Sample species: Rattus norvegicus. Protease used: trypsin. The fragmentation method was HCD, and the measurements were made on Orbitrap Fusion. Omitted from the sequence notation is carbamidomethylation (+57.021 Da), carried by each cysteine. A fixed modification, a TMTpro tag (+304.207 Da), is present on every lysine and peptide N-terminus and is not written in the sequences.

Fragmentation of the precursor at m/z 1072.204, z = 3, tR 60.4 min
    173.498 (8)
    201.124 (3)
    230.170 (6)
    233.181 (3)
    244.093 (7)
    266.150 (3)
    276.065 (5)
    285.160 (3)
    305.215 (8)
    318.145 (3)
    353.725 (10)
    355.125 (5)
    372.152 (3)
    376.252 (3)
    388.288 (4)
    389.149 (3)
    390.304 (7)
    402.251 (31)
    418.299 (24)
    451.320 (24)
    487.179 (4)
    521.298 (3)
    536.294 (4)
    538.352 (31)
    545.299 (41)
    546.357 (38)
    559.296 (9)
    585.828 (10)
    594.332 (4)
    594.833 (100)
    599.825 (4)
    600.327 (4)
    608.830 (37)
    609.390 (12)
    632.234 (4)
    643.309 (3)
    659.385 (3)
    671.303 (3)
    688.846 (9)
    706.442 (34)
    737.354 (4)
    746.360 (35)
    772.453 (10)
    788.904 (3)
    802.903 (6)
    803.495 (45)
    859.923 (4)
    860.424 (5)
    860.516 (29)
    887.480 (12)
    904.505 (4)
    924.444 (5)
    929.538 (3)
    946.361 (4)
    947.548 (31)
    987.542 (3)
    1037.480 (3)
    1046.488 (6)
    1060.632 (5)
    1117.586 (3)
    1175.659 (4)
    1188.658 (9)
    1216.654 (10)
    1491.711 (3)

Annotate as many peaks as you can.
{"y1 +K": 451.320, "y2 +S": 538.352, "y3 +A": 609.390, "y4 +P": 706.442, "y4^2": 353.725, "y5 +P": 803.495, "y5^2": 402.251, "y6 +G": 860.516, "y7 +S": 947.548, "y8 +I": 1060.632, "y9 +D": 1175.659, "b1 +I": 418.299, "b2 +Q": 546.357, "b4 +PE": 772.453, "b5 +D": 887.480, "y7-H2O": 929.538, "b7-CH4SO": 1117.586, "b8-CH4SO": 1216.654, "b10-CH4SO": 1491.711, "a1": 390.304, "internal-IS": 201.124, "internal-NE": 244.093, "internal-PPA": 266.150, "internal-CD": 276.065, "internal-NEQ": 372.152, "internal-CDI": 389.149, "internal-NEQD": 487.179, "intact tag": 305.215}

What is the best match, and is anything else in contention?
1. IQPEDM(+15.99)FVCDINEQDISGPPASK - confident, 99%